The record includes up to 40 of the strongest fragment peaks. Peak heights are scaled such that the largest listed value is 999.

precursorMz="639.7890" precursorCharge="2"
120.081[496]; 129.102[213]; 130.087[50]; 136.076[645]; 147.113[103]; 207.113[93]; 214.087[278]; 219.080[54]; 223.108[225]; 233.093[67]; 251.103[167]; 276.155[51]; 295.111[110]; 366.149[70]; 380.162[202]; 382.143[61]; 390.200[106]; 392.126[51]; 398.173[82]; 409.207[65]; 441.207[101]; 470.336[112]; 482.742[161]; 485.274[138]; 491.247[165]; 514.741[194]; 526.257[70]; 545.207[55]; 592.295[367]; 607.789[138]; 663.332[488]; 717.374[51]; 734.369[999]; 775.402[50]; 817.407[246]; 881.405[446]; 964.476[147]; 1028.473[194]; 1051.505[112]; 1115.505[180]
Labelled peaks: 734.369 [y7] | 136.076 [immonium Y] | 120.081 [immonium F] | 663.332 [y6] | 881.405 [y8] | 592.295 [y5] | 817.407 [y8-CH4SO] | 223.108 [a2] | 129.102 [y1-H2O] | 380.162 [b3-H2O] | 1028.473 [y9] | 514.741 [y9++] | 1115.505 [y10] | 251.103 [b2] | 491.247 [y4] | 482.742 [y9-CH4SO++] | 964.476 [y9-CH4SO] | 607.789 [precursor-CH4SO++] | 1051.505 [y10-CH4SO] | 295.111 [internal FM[Oxidation]] | 390.200 [y3] | 147.113 [y1] | 441.207 [y8++] | 398.173 [b3] | 366.149 [internal FM[Oxidation]A] | 233.093 [b2-H2O] | 409.207 [y8-CH4SO++] | 382.143 [internal SFM[Oxidation]] | 545.207 [b4] | 219.080 [internal M[Oxidation]A] | 276.155 [y2] | 130.087 [y1-NH3]
Peptide matches:
#1 YSFM[Oxidation]AATTNEK (confidence 0.99)
Calculated mass: 1277.5598 Da | Error: +2.8 ppm | Intensity explained: 89% | Bonds covered: 10 of 10 | From protein: Formylmethanofuran--tetrahydromethanopterin formyltransferase (ftr, Q6LWU5) | Location: 218-228 | Measured neutral mass: 1277.563 Da | Residues whose order the peaks leave open: none

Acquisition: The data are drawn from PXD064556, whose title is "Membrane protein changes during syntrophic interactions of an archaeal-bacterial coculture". The study covers Nitratidesulfovibrio vulgaris str. Hildenborough and Methanococcus maripaludis S2. Stationary-phase cells pelleted, washed, sonicated in Tris; 100 µg protein reduced, alkylated and trypsin-digested by protein aggregation capture; peptides analysed by EASY nanoLC1000 with Orbitrap Exploris 480 MS/MS, label-free. Conditions of this sample: treatment: monoculture; material: whole cells; medium: CCMA medium, anaerobic, 37 °C; time: stationary phase. Digested with trypsin. Which instrument and fragmentation? Orbitrap Exploris 480 and HCD.